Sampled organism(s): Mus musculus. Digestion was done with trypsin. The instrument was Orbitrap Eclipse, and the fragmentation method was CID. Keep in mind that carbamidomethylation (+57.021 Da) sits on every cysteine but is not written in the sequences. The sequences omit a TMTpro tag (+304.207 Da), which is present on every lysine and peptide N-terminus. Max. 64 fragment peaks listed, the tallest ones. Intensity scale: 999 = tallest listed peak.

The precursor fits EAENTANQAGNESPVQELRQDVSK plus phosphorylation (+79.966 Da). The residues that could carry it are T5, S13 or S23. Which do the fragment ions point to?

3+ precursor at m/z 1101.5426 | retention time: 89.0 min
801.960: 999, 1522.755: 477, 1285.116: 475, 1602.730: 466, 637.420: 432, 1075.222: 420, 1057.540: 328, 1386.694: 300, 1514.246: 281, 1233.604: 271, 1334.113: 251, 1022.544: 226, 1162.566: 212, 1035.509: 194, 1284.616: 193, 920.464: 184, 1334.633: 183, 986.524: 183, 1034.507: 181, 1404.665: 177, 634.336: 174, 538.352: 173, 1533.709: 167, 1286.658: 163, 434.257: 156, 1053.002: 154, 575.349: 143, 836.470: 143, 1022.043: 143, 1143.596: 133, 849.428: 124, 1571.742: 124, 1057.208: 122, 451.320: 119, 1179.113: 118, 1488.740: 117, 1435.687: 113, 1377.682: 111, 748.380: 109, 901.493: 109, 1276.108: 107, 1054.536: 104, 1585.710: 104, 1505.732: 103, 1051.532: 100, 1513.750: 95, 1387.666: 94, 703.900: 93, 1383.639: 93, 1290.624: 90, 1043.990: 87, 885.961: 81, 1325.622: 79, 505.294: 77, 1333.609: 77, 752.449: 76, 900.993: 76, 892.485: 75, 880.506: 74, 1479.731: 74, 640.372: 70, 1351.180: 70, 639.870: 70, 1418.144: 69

y_15^2+ at 1035.509, b_8 at 1162.566 and b_9 at 1233.604: consistent with S13, not with T5. On the basis of y_2 at 538.352, y_3 at 637.420 and y_11^2+ at 801.960, the site that fits is S13, not S23. S13 bears the modification, and the peptide is EAENTANQAGNES(ph)PVQELRQDVSK.

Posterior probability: 0.99
Ions assigned:
m/z 451.32: y_1
m/z 538.35: y_2
m/z 637.42: y_3
m/z 752.45: y_4
m/z 880.51: y_5
m/z 575.35: y_7^2+
m/z 639.87: y_8^2+
m/z 703.90: y_9^2+
m/z 801.96: y_11^2+
m/z 1035.51: y_15^2+
m/z 434.26: b_1
m/z 505.29: b_2
m/z 634.34: b_3
m/z 748.38: b_4
m/z 849.43: b_5
m/z 920.46: b_6
m/z 1034.51: b_7
m/z 1162.57: b_8
m/z 1233.60: b_9
m/z 1290.62: b_10
m/z 1404.67: b_11
m/z 1533.71: b_12
m/z 1333.61: b_21^2+
m/z 836.47: y_12-98^2+
m/z 900.99: y_13-98^2+
m/z 986.52: y_15-98^2+
m/z 1022.04: y_16-98^2+
m/z 1602.73: b_13-98
m/z 1284.62: b_21-98^2+
m/z 1418.14: b_23-17^2+
m/z 640.37: y_8^2+ isotope
m/z 901.49: y_13-98^2+ isotope
m/z 1022.54: y_16-98^2+ isotope
m/z 1285.12: b_21-98^2+ isotope